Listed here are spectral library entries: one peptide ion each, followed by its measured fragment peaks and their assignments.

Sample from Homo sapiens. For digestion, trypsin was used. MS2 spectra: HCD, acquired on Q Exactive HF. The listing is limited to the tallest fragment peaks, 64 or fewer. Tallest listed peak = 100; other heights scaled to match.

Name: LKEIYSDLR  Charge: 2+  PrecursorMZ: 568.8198
101.071 15
102.055 16 imm. E
110.071 53
120.081 50
124.206 12
136.076 52 imm. Y
137.869 13
142.999 14
156.077 24
158.376 12
159.091 28
159.112 27
168.326 13
173.128 90
175.119 48 y1
182.066 14
183.113 17
187.106 15
188.624 14
201.123 66
202.082 18
212.101 16
220.047 92
240.134 38
258.144 43
276.168 17
296.125 16
336.128 18
343.233 36 a3
371.227 22 b3
479.086 16
490.262 21 y4
497.425 15
558.088 14
653.325 95 y5
713.076 15
766.408 83 y6
848.971 15
936.514 96
1023.548 100 y8
1106.013 15
Chance of being right: 95%

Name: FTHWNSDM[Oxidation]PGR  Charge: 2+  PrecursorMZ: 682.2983
103.256 5
106.014 5
110.071 100 imm. H
112.087 6 imm. R-NH3
120.081 12 imm. F
129.025 6
129.102 30
138.066 7
147.113 11
162.878 5
162.924 5
167.400 6
167.966 5
175.119 43 y1
200.140 7
207.898 5
219.718 19
219.730 5
229.818 7
239.113 12
244.166 6
289.681 5
296.150 12
302.463 6
312.167 11 y3-NH3
324.144 28
329.193 19 y3
342.156 12
350.161 12
368.170 26 b3-H2O
386.181 38 b3
412.230 33 y4-CH4SO
424.885 6
430.245 9
476.228 15 y4
477.226 6
526.242 29 y9-CH4SO^2+
544.265 6 a4
557.285 68
558.238 40 y9^2+
572.258 10 b4
596.328 7
608.757 9 y10^2+
615.290 6
618.837 8
640.251 7
642.759 5
646.791 17
650.294 13 parent-CH4SO^2+
652.804 6
664.798 31
673.790 7
673.878 8
678.287 6 y6
712.941 7
728.332 42 y7-CH4SO
792.327 32 y7
914.411 63 y8-CH4SO
978.411 46 y8
1051.475 7 y9-CH4SO
1190.646 15
1226.172 11
Chance of being right: 99%

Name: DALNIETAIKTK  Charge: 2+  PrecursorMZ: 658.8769
101.071 13
102.055 17 imm. E
110.071 23
120.081 42
129.102 99 y1-H2O
130.086 18 y1-NH3
131.118 20
136.076 33
141.102 12
143.118 15
147.112 25 y1
157.133 14
159.076 35 a2
169.097 13
173.092 11
173.128 21
175.119 66
183.113 15
185.164 25
187.071 100 b2
200.139 27
201.123 16
214.118 16
215.139 16
219.801 16
225.123 17
228.134 46
230.150 10 y2-H2O
242.149 23
242.186 12
243.134 11
248.160 22 y2
255.133 11
282.144 12 b3-H2O
300.154 46 b3
302.134 14 internal ETA
336.093 13
376.254 38 y3
414.197 32 b4
437.231 12
449.175 15
469.230 31
489.337 14 y4
527.281 11 b5
560.375 14 y5
587.818 33
588.813 16
605.830 64
607.814 10
623.842 37
661.422 33 y6
667.425 11
747.360 23
772.457 10 y7-H2O
790.464 67 y7
860.440 10
873.458 12
903.549 36 y8
975.470 12
1000.567 15 y9-NH3
1017.592 49 y9
1037.544 11
1041.539 12
1076.524 39
Chance of being right: 99%

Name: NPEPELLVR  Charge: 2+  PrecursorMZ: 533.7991
101.071 2
102.055 7 imm. E
110.071 2
120.081 3
125.071 2
129.102 5
136.076 3
147.113 2
157.097 2
158.092 2 y1-NH3
167.082 2
168.065 2
175.119 13 y1
181.097 2
184.108 3 a2
185.091 4
195.076 24 b2-NH3
199.107 11 internal PE-CO
199.179 1
209.091 4 internal PE-H2O
209.341 2
212.103 21 b2
213.087 2
221.299 3
221.312 3
227.102 12 internal PE
229.154 2
239.095 2
264.097 3
270.180 2
274.187 6 y2
282.107 9
282.450 2
306.108 5
307.091 8
324.118 14 b3-NH3
338.135 3
340.186 3 internal PEL
341.146 8 b3
354.723 2 y6-H2O^2+
363.728 13 y6^2+
387.269 7 y3
423.224 2
453.270 2 internal PELL
454.472 2
467.771 2 y8-H2O^2+
481.768 19
495.766 4
500.354 12 y4
508.268 3
516.770 5
611.387 3 y5-H2O
629.395 6 y5
631.285 2
635.288 2
688.361 3
690.431 2
697.344 2
709.431 3
724.437 2
726.374 3
726.449 100 y6
837.482 12 y7-H2O
855.494 10 y7
Chance of being right: 99%

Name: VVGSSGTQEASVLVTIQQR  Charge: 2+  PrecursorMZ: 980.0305
102.521 18
110.269 21
133.195 19
135.858 18
138.054 21
145.854 21
151.110 19
161.238 18
175.118 28 y1
183.544 20
189.151 18
221.999 32
222.014 71
222.026 43
222.036 29
279.955 19
287.629 22
303.789 31
311.644 21
414.166 22
431.233 25 y3
466.475 18
517.304 19
645.365 100 y5
701.808 24
744.435 44 y6
857.515 83 y7
1043.616 57 y9
1114.652 75 y10
1243.693 40 y11
1371.752 39 y12
Chance of being right: 99%

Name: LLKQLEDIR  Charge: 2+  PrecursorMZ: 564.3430
101.071 7 imm. Q
106.050 5
110.072 3
120.081 15
129.102 10
131.383 3
133.086 15
136.076 7
143.118 7
147.112 4
157.061 4
158.093 5 y1-NH3
159.077 4
159.092 6
173.128 23
175.119 27 y1
183.149 4
185.165 8
199.180 89 a2
199.191 5
201.123 9 internal DI-CO
202.082 6
204.069 4
211.144 4
213.160 4
220.092 5
222.010 8
222.024 6
222.036 5
227.175 61 b2
228.134 4
229.119 3 internal DI
230.114 4
240.134 4
251.103 9
258.144 3
270.181 4
288.203 59 y2
303.786 3
368.193 4
389.182 9
390.185 10
392.721 6
403.229 6 y3
442.252 4 y7-H2O^2+
442.758 5
471.929 4
480.205 4
507.280 4
511.979 3
516.314 11
530.291 4
576.279 4
641.274 5
644.372 12
745.420 12
784.432 11
785.419 5
802.363 7
802.441 88
883.498 10 y7-H2O
901.510 100 y7
916.498 5
1014.594 6 y8
Chance of being right: 95%